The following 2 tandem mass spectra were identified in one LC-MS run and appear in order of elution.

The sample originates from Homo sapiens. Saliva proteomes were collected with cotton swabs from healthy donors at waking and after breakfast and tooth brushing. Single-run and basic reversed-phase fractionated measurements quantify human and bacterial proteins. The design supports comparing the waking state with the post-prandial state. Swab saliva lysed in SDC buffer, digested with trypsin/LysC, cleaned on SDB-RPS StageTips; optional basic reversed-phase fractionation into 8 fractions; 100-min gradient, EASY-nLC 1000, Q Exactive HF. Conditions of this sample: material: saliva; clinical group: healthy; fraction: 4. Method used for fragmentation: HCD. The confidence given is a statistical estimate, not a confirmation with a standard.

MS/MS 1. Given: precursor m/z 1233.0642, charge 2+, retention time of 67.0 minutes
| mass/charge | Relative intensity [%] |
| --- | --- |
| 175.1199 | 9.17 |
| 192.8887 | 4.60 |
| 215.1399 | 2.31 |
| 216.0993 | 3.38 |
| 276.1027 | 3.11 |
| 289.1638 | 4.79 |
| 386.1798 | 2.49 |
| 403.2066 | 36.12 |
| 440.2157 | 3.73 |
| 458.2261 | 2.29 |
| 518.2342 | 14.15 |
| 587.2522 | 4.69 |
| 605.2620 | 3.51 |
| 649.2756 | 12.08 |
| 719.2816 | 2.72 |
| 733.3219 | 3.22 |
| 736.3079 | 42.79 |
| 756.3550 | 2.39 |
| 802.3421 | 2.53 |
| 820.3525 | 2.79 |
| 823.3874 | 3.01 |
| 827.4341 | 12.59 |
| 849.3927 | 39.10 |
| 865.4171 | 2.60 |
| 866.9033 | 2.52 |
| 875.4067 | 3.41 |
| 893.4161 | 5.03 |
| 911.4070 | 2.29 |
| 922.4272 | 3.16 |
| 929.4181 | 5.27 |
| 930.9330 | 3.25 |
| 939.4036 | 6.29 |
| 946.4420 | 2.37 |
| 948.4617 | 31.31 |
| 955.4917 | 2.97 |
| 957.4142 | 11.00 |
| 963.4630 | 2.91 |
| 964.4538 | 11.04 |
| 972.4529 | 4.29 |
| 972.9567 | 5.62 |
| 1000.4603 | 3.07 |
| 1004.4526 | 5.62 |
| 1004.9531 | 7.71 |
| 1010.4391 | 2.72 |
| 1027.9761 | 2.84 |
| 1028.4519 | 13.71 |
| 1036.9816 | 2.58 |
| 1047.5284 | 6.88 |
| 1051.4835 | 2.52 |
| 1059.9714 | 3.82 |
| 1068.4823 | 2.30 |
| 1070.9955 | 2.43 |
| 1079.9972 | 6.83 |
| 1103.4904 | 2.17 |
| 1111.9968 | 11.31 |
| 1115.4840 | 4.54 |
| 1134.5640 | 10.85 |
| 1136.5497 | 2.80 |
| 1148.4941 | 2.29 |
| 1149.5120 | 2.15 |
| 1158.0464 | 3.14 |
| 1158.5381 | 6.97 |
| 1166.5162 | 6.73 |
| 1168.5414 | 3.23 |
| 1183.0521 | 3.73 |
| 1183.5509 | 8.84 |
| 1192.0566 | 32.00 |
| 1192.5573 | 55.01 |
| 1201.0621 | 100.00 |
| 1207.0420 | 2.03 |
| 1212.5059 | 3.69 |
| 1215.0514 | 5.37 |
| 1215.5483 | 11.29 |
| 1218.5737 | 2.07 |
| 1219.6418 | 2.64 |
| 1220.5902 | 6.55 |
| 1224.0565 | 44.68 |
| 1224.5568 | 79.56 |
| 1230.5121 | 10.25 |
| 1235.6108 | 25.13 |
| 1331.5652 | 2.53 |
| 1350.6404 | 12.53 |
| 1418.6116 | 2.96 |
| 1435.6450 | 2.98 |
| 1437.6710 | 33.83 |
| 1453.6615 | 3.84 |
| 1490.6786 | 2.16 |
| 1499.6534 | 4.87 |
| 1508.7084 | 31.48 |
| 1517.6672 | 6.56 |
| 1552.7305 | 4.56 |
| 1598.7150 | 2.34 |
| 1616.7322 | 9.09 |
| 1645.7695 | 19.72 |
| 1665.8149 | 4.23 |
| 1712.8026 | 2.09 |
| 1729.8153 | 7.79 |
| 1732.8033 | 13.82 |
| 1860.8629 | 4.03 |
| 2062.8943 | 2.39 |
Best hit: ELSQM[Oxidation]QSHASDTSVVLSMDNNR (99%)
Mods: oxidation on M5
Bond coverage: 21 of 21
Source protein: Keratin, type II cytoskeletal 2 oral (KRT76, Q01546)
Protein's organism: Homo sapiens
Measured neutral mass: 2464.114 Da
Interpreted peaks:
y1 +R	175.1199
y2 +N	289.1638
y3 +N	403.2066
y4 +D	518.2342
y5 +M	649.2756
y6 +S	736.3079
y7 +L	849.3927
y8 +V	948.4617
y9 +V	1047.5284
y10 +S	1134.5640
y11 +T	1235.6108
y12 +D	1350.6404
y13 +S	1437.6710
y14 +A	1508.7084
y15 +H	1645.7695
y15^2	823.3874
y16 +S	1732.8033
y16^2	866.9033
y17 +Q	1860.8629
y17^2	930.9330
y18^2 +M[Oxidation]	1004.4526
y19^2 +Q	1068.4823
y20^2 +S	1111.9968
y21^2 +L	1168.5414
b4	458.2261
b5 +M[Oxidation]	605.2620
b6 +Q	733.3219
b7 +S	820.3525
b8 +H	957.4142
b9 +A	1028.4519
b10 +S	1115.4840
b11 +D	1230.5121
b12 +T	1331.5652
b14 +SV	1517.6672
b15 +V	1616.7322
b16 +L	1729.8153
b16^2	865.4171
y3-NH3	386.1798
y6-NH3	719.2816
y11-NH3	1218.5737
y17-NH3^2	922.4272
y18-CH4SO^2	972.4529
y19-NH3^2	1059.9714
y20-CH4SO^2	1079.9972
y20-NH3^2	1103.4904
b4-H2O	440.2157
b5-H2O	587.2522
b7-CH4SO	756.3550
b7-H2O	802.3421
b8-CH4SO	893.4161
b8-H2O	939.4036
b9-CH4SO	964.4538
b9-H2O	1010.4391
b10-CH4SO	1051.4835
b11-CH4SO	1166.5162
b11-H2O	1212.5059
b14-CH4SO	1453.6615
b14-H2O	1499.6534
b15-CH4SO	1552.7305
b15-H2O	1598.7150
b16-CH4SO	1665.8149
b16-NH3	1712.8026
a2	215.1399
a8	929.4181
a9	1000.4603
prec-CH4SO^2	1201.0621
prec-H2O^2	1224.0565
prec-NH3^2	1224.5568
int SQ	216.0993
int QM[Oxidation]	276.1027
y18-CH4SO^2 M+1	972.9567
y18^2 M+1	1004.9531

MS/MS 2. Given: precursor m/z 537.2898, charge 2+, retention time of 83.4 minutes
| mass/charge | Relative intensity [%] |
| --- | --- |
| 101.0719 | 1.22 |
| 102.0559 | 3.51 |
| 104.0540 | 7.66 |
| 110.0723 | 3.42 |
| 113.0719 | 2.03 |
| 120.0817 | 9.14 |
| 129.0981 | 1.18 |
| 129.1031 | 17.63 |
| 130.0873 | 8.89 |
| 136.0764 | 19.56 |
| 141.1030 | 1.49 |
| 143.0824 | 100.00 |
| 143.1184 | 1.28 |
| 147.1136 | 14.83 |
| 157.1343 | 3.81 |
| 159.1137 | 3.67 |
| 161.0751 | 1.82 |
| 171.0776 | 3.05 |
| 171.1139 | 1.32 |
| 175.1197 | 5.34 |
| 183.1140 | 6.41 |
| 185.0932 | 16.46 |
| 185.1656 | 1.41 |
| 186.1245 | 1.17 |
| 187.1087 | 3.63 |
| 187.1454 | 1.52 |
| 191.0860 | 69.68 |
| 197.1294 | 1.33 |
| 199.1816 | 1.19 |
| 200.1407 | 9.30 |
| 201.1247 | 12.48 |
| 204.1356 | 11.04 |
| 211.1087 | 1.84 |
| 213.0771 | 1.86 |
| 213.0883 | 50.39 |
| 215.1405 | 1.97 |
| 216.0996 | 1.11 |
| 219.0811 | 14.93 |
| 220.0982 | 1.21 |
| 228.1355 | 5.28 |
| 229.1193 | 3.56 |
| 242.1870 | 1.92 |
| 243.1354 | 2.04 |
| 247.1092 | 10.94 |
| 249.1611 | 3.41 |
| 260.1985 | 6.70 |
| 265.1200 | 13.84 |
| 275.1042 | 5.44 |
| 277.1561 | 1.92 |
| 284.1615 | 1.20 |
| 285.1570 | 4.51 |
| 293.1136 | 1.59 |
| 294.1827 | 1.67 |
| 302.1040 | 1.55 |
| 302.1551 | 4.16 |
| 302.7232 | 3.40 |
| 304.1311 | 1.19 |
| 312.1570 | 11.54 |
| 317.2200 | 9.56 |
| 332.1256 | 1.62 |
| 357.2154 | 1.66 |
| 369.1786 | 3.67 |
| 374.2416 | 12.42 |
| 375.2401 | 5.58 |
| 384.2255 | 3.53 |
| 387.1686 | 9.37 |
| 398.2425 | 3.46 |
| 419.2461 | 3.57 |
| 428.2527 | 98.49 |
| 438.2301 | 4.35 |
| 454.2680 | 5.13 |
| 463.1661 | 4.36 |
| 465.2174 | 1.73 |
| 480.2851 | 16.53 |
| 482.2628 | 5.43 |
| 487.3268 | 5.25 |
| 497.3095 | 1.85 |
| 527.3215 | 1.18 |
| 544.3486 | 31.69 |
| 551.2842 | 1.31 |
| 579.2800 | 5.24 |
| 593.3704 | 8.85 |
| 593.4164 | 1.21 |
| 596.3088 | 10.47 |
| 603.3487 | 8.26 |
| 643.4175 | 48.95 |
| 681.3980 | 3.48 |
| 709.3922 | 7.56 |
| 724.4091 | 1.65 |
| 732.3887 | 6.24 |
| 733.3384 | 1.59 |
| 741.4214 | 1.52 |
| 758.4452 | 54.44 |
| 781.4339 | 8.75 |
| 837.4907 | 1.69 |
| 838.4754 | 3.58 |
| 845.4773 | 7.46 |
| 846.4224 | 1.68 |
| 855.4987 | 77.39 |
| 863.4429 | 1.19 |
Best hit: SMPDVGLNLK (99%)
Mods: none
Bond coverage: 8 of 9
Source protein: Neuroblast differentiation-associated protein AHNAK (AHNAK, Q09666)
Protein's organism: Homo sapiens
Measured neutral mass: 1072.565 Da
Interpreted peaks:
y1 +K	147.1136
y2 +L	260.1985
y3 +N	374.2416
y4 +L	487.3268
y5 +G	544.3486
y6 +V	643.4175
y7 +D	758.4452
y8 +P	855.4987
y8^2	428.2527
b2 +SM	219.0811
y1-H2O	129.1031
y1-NH3	130.0873
y2-H2O	242.1870
y3-NH3	357.2154
y5-NH3	527.3215
y7-NH3	741.4214
y8-H2O	837.4907
y8-NH3	838.4754
y8-H2O^2	419.2461
a2	191.0860
int GL-CO	143.1184
int GL	171.1139
int PD-CO	185.0932
int LN-CO	200.1407
int PD	213.0883
int LN	228.1355
int GLN	285.1570
int PDV	312.1570
int PDVG	369.1786
int VGLN	384.2255
int GLNL	398.2425
int PDVGL	482.2628
int PDVGLN	596.3088
Imm-M	104.0540